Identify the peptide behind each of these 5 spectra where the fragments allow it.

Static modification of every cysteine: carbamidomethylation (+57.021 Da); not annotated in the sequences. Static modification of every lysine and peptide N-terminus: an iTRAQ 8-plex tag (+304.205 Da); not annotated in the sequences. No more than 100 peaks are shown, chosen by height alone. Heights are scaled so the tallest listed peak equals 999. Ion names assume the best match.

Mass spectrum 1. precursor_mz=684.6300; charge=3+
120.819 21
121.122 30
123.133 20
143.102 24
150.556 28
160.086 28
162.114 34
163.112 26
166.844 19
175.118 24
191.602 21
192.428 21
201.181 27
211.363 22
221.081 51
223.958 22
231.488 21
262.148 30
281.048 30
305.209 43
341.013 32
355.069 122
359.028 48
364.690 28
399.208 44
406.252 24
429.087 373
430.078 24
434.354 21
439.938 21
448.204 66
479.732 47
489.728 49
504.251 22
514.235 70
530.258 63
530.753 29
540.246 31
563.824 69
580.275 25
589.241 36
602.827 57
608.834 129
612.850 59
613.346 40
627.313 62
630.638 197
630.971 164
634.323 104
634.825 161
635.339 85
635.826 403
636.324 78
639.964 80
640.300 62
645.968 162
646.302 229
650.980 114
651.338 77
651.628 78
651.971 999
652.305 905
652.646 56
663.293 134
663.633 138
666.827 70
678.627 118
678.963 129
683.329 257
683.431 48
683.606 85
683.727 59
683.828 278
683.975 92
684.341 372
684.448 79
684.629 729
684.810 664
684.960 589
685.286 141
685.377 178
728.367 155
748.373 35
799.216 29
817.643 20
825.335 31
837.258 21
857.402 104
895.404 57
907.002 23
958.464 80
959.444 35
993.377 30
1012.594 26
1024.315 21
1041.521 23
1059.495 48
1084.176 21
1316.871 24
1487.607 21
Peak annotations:
175.118 y1+ +R
262.148 y2+ +S
399.208 y3+ +H
514.235 y4+ +D
627.313 y5+ +L
728.367 y6+ +T
364.690 y6++
857.402 y7+ +E
958.464 y8+ +T
479.732 y8++
1059.495 y9+ +T
530.258 y9++
406.252 b1+ +T
993.377 b6+
748.373 b5-H3PO4+
895.404 b6-H3PO4+
651.971 prec-H3PO4+++
678.627 prec-H2O+++
684.629 prec+++
305.209 tag ion
121.122 reporter
652.305 prec-H3PO4+++ M+1
678.963 prec-H2O+++ M+1
684.960 prec+++ M+1
Matches:
1. TES(ph)SGM(ox)TTETLDHSR - 45%
2. TESS(ph)GM(ox)TTETLDHSR - 45%
3. T(ph)ESSGM(ox)TTETLDHSR - 5%

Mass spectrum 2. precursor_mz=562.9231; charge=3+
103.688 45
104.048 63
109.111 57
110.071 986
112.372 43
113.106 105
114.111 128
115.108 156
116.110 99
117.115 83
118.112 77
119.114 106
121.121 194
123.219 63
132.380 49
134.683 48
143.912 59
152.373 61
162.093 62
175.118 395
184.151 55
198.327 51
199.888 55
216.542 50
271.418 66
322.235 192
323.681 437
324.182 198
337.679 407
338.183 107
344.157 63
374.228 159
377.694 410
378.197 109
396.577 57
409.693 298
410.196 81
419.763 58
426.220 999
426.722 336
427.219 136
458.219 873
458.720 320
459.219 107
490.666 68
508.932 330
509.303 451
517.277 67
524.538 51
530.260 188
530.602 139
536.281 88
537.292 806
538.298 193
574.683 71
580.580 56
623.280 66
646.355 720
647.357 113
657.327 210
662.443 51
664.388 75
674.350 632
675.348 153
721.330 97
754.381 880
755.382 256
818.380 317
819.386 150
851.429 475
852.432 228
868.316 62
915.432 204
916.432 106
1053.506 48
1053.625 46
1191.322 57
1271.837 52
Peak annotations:
175.118 y1+ +R
721.330 y6+
818.380 y7+ +P
409.693 y7++
915.432 y8+ +P
458.219 y8++
657.327 y6-CH4SO+
754.381 y7-CH4SO+
377.694 y7-CH4SO++
851.429 y8-CH4SO+
426.220 y8-CH4SO++
537.292 b2-H3PO4+
674.350 b3-H3PO4+
337.679 b3-H3PO4++
530.260 prec-H3PO4+++
110.071 Imm-H
113.106 reporter
114.111 reporter
115.108 reporter
116.110 reporter
117.115 reporter
118.112 reporter
119.114 reporter
121.121 reporter
338.183 b3-H3PO4++ M+1
378.197 y7-CH4SO++ M+1
410.196 y7++ M+1
426.722 y8-CH4SO++ M+1
458.720 y8++ M+1
459.219 y8++ M+2
538.298 b2-H3PO4+ M+1
675.348 b3-H3PO4+ M+1
755.382 y7-CH4SO+ M+1
819.386 y7+ M+1
852.432 y8-CH4SO+ M+1
916.432 y8+ M+1
Matches:
1. S(ph)YHPPGM(ox)VQDR - 99%

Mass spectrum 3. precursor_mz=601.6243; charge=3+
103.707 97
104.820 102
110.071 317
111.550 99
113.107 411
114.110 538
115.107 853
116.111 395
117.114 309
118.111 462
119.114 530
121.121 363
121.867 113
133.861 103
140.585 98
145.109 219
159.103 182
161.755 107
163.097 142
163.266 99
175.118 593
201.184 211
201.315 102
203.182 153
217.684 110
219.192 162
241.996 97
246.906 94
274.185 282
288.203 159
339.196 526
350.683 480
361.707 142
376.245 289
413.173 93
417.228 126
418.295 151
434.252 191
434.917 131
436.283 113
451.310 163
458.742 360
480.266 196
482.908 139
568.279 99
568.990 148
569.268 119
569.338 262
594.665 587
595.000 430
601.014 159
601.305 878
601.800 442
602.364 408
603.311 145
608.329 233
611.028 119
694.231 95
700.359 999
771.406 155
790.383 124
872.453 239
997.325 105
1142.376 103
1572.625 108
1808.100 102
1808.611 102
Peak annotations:
175.118 y1+ +R
288.203 y2+ +I
603.311 y5+ +GEE
700.359 y6+ +P
350.683 y6++
771.406 y7+ +A
872.453 y8+ +T
376.245 b1+ +A
608.329 b3-H3PO4+
113.107 reporter
114.110 reporter
115.107 reporter
116.111 reporter
117.114 reporter
118.111 reporter
119.114 reporter
121.121 reporter
Matches:
1. AYS(ph)PQTAPGEEIR - 98%

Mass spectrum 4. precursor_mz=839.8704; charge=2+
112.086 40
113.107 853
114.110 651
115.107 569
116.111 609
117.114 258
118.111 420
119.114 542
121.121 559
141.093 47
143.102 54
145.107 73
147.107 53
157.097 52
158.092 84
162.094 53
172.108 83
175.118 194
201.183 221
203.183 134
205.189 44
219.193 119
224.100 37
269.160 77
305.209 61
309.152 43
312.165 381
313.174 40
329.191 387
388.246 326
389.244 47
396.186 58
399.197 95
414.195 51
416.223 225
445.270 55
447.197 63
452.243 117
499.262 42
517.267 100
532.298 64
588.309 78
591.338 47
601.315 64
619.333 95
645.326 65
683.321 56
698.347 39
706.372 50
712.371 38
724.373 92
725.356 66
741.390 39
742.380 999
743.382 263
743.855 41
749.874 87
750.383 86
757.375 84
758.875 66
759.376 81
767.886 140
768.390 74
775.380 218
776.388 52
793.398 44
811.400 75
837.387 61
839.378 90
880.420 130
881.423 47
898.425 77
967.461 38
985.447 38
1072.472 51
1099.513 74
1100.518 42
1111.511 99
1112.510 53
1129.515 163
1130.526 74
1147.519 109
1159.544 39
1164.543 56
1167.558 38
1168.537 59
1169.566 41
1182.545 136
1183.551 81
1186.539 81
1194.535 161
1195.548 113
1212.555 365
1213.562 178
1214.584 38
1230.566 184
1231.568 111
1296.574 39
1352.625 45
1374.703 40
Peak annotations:
175.118 y1+ +R
329.191 y3+ +PG
416.223 y4+ +S
517.267 y5+ +T
588.309 y6+ +A
645.326 y7+ +G
742.380 y8+ +P
452.243 b1+ +M(ox)
683.321 b4+ +GSS
158.092 y1-NH3+
312.165 y3-NH3+
399.197 y4-NH3+
499.262 y5-H2O+
724.373 y8-H2O+
725.356 y8-NH3+
811.400 y9-H3PO4+
898.425 y10-H3PO4+
1129.515 y13-H3PO4+
445.270 b2-CH4SO+
532.298 b3-CH4SO+
619.333 b4-CH4SO+
414.195 int PGATS
112.086 Imm-R-NH3
305.209 tag ion
113.107 reporter
114.110 reporter
115.107 reporter
116.111 reporter
117.114 reporter
118.111 reporter
119.114 reporter
121.121 reporter
743.382 y8+ M+1
1130.526 y13-H3PO4+ M+1
Matches:
1. M(ox)GSSSS(ph)PGATSPGR - 95%

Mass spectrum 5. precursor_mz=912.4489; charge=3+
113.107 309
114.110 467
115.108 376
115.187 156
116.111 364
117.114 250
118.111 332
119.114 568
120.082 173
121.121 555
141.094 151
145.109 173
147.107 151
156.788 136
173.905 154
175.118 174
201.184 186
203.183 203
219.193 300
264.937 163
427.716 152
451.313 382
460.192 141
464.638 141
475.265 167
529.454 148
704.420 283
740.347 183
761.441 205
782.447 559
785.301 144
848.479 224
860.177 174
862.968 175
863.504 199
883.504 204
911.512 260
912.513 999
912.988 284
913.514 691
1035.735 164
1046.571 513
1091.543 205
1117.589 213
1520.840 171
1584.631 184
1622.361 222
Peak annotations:
175.118 y1+ +R
782.447 y8+
883.504 y9+ +T
1046.571 y10+ +Y
1117.589 y11+ +A
704.420 b5+
761.441 b6+ +G
848.479 b7+ +S
1091.543 b10-H3PO4+
113.107 reporter
114.110 reporter
115.108 reporter
116.111 reporter
117.114 reporter
118.111 reporter
119.114 reporter
121.121 reporter
Matches:
1. GGTALGSS(ph)SSAADATAYTPLSPAAAR - 35%
2. GGTALGSSS(ph)SAADATAYTPLSPAAAR - 30%
3. GGTALGSSSS(ph)AADATAYTPLSPAAAR - 15%
4. GGTALGSSSSAADAT(ph)AYTPLSPAAAR - 5%

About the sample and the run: The sample comes from Phaeodactylum tricornutum. The sample was digested using trypsin. For these measurements the instrument was LTQ Orbitrap Velos.